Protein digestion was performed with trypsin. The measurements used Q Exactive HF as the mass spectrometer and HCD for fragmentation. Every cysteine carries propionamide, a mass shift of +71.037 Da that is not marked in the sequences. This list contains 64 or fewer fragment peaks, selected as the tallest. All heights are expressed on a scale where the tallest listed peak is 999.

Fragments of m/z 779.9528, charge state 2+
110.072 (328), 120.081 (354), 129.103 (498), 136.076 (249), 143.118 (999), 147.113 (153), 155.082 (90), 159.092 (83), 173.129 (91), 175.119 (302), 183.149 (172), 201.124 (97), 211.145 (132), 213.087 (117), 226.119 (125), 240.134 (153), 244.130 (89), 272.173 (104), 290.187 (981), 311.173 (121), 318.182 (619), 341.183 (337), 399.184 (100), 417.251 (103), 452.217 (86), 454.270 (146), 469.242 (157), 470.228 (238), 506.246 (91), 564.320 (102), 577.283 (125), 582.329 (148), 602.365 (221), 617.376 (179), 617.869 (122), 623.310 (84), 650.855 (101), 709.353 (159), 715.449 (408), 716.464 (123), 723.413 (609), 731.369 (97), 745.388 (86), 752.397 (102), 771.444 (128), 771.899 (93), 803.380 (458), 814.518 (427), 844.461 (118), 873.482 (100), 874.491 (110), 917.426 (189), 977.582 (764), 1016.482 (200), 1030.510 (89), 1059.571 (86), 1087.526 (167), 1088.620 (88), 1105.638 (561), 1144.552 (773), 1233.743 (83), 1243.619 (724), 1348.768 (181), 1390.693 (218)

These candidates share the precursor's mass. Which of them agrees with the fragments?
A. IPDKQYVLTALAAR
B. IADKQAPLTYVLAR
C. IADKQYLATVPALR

Choice A (IPDKQYVLTALAAR).

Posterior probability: 99%
Identified fragments: Y immonium 136.076 | y1 175.119 | a2 183.149 | b2 211.145 | internal PDK 341.183 | b4 454.270 | internal PDKQ 469.242 | b5-H2O 564.320 | b5 582.329 | y6 602.365 | y11 2+ 617.376 | y7 715.449 | y13 2+ 723.413 | b6 745.388 | parent-NH3 2+ 771.444 | y8 814.518 | b7 844.461 | y9 977.582 | y10-NH3 1088.620 | y10 1105.638 | y11 1233.743 | y12 1348.768